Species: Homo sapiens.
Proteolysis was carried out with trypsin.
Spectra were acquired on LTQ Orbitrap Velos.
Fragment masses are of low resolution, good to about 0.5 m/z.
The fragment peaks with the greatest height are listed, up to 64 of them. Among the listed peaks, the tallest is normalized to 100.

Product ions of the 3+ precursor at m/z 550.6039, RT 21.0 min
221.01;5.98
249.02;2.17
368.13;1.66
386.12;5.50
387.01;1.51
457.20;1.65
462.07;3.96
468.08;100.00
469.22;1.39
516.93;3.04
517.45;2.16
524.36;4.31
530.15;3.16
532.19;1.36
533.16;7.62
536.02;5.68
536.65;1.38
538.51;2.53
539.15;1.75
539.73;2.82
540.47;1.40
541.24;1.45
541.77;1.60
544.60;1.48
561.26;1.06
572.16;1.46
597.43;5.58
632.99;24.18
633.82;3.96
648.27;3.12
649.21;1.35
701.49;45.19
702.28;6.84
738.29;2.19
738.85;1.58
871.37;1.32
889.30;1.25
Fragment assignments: 648.27 [y(5)]; 539.73 [y(9)++]; 597.43 [y(10)++]; 632.99 [y(11)++]; 701.49 [y(12)++]; 468.08 [y(12)+++]; 516.93 [y(13)+++]; 249.02 [b(2)]; 386.12 [b(3)]; 738.29 [b(13)++]; 221.01 [a(2)]; 387.01 [b(3) M+1]; 649.21 [y(5) M+1]
Proposed sequence: TFHADICTLSEKER, 0.99
Calculated monoisotopic mass: 1648.7879 Da
Precursor mass error: +1.2 ppm
Matched intensity: 77%
Protein: Albumin (ALB, P02768)
Location: 532-545
Protein's organism: Homo sapiens
Precursor neutral mass: 1648.790 Da
Residues the ladder does not order: I6-L9, S10-E13